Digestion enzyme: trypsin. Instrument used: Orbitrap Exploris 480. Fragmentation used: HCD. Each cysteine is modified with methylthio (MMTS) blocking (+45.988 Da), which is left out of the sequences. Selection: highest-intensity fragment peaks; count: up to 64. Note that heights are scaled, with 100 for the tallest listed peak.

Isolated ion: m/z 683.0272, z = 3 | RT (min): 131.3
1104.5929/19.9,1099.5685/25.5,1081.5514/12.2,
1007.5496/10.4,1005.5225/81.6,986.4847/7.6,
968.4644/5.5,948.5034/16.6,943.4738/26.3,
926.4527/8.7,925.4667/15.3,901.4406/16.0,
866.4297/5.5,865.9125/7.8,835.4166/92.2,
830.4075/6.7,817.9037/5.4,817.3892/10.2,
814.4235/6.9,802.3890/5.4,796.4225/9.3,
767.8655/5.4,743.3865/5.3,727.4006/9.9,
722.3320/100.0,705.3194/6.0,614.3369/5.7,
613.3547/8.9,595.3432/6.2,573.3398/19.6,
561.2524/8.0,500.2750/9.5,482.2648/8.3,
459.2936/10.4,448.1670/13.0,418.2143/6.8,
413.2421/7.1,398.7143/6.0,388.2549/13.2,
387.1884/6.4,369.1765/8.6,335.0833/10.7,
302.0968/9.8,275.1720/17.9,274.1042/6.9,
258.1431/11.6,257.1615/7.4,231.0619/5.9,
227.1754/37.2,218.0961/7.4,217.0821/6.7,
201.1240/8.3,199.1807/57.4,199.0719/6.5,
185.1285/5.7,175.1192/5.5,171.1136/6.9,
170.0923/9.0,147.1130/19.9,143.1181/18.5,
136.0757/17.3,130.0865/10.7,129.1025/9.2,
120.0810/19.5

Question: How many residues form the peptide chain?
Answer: Residues: 19.

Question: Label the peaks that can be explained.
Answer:
147.1130  y1 +K
275.1720  y2 +Q
388.2549  y3 +L
459.2936  y4 +A
573.3398  y5 +N
722.3320  y6 +C
835.4166  y7 +L
418.2143  y7++
948.5034  y8 +I
1005.5225  y9 +G
1104.5929  y10 +V
227.1754  b2 +IL
413.2421  b4 +AD
500.2750  b5 +S
613.3547  b6 +I
727.4006  b7 +N
814.4235  b8 +S
943.4738  b9 +E
1099.5685  b11 +VG
129.1025  y1-H2O
130.0865  y1-NH3
257.1615  y2-H2O
258.1431  y2-NH3
866.4297  y16-H2O++
482.2648  b5-H2O
595.3432  b6-H2O
796.4225  b8-H2O
925.4667  b9-H2O
926.4527  b9-NH3
1081.5514  b11-H2O
199.1807  a2
143.1181  int GI-CO
171.1136  int GI
185.1285  int LA
199.0719  int SE-H2O
201.1240  int SI
217.0821  int SE
274.1042  int ADS
335.0833  int CNA
387.1884  int LADS
448.1670  int LCNA

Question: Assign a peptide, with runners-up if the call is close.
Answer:
1) ILADSINSEVGILCNALQK [confident, 99%]

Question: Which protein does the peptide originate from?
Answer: Phenylalanine-4-hydroxylase (Pah, P04176), residues 432 to 450.

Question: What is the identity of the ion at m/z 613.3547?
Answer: m/z 613.3547 is b6: the first 6 residues (ILADSI), charge 1+.

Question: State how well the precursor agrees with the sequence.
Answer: Referenced to the computed m/z of 683.0236, the error is +5.3 ppm.